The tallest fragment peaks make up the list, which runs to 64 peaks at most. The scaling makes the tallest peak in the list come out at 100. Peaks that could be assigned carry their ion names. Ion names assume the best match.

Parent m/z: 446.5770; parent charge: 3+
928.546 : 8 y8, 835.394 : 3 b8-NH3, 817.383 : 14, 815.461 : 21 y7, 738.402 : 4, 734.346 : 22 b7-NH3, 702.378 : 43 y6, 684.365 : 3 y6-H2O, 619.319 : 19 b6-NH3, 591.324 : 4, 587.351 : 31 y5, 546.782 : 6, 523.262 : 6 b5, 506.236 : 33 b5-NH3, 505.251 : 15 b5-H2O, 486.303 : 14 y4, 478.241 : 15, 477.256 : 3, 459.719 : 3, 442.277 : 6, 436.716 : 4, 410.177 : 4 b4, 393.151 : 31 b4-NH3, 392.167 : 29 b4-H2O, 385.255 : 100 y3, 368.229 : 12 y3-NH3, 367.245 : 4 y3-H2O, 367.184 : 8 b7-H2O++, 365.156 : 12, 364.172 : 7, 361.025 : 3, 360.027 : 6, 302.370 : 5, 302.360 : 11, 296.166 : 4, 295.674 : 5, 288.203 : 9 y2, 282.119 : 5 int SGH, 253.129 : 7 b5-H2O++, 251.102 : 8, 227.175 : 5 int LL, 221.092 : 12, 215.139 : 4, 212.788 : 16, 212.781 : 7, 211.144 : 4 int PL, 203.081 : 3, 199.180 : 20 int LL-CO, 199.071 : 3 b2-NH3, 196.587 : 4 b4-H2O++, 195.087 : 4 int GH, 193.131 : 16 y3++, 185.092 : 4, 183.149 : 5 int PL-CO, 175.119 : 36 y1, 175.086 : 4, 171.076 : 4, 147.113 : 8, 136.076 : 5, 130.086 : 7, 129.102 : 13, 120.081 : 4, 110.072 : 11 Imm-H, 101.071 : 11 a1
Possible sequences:
1) QSGHLLDTTPLR (99%)
Modifications: none
Formula: C57H96N18O19
Monoisotopic mass: 1336.7099 Da
Cleavages seen: 8 of 11
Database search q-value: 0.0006
Neutral mass: 1336.709 Da

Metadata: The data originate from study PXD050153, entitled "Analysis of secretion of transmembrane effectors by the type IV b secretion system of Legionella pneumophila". Species: Legionella pneumophila. Cleaved with trypsin. Instrument: Q Exactive (fragmentation by HCD).